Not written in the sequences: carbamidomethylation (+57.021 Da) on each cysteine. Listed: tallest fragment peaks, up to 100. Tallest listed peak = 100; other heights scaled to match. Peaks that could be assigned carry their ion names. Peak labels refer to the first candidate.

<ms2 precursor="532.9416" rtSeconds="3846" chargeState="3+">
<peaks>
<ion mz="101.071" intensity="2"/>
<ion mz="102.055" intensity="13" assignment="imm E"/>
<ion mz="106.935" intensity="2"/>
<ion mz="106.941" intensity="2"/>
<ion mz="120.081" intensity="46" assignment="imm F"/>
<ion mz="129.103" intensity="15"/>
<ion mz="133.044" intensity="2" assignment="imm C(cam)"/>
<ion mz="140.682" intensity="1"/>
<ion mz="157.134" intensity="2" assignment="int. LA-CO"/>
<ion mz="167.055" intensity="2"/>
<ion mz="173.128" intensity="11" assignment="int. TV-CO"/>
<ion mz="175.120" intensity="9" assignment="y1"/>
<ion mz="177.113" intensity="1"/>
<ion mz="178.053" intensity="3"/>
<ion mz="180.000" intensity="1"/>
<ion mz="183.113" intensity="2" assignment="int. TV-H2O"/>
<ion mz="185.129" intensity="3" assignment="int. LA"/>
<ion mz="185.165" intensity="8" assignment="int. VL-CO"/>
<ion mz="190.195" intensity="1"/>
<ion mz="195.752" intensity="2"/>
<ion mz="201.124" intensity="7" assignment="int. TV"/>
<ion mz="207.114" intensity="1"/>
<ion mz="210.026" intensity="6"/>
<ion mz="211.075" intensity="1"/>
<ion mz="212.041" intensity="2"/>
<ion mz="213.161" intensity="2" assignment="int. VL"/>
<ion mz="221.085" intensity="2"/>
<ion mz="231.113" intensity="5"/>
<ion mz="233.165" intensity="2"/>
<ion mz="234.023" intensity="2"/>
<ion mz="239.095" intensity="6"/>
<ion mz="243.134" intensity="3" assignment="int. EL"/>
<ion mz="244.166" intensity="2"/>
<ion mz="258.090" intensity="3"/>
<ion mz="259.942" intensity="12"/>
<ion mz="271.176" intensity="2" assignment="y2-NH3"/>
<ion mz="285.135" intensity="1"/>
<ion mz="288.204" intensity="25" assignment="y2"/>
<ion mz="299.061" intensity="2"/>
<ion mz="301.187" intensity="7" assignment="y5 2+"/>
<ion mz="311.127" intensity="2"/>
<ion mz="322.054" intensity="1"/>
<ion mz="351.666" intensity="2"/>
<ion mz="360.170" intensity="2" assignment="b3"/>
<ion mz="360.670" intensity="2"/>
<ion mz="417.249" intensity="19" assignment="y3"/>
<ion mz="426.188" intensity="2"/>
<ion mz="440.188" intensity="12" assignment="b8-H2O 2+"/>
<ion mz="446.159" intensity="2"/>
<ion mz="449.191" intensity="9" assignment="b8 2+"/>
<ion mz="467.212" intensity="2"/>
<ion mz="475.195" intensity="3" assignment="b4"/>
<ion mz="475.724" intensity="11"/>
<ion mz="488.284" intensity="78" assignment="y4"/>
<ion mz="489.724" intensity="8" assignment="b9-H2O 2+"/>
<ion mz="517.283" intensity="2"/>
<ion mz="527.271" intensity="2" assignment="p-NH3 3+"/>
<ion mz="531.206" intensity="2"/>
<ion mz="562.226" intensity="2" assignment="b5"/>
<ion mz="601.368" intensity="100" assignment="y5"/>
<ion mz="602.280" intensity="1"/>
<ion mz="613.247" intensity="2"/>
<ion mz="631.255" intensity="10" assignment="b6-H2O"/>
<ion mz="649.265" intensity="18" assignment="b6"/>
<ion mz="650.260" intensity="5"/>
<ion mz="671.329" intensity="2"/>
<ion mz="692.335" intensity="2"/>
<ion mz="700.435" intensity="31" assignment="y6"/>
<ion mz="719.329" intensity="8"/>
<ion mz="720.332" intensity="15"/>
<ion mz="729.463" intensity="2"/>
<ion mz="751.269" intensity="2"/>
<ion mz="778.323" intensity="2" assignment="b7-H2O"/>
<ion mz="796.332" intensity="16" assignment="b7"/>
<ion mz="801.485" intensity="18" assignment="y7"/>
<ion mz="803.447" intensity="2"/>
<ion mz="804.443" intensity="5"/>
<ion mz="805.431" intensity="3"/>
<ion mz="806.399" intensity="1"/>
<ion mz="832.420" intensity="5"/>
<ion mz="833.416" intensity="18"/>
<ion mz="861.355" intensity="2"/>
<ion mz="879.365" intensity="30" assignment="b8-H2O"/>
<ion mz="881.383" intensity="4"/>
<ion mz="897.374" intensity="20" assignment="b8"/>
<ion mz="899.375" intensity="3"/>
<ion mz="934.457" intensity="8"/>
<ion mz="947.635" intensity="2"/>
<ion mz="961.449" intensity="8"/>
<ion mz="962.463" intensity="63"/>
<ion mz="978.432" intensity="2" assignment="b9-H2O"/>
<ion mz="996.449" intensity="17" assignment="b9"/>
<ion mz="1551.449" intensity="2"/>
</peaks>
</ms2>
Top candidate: KCADSSFTVLAELR
P(correct): 0.99
Modifications: only the fixed ones
Chemical formula: C68H113N19O23S
Calculated monoisotopic mass: 1595.7977 Da
Error: +3.3 ppm
Intensity explained: 67%
Measured neutral mass: 1595.803 Da
Stretches of unproven order: K1-A3

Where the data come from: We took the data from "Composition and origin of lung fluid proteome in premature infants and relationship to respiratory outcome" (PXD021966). The biological material was derived from Homo sapiens. The proteins had been digested by trypsin. Which instrument and fragmentation? Q Exactive and HCD.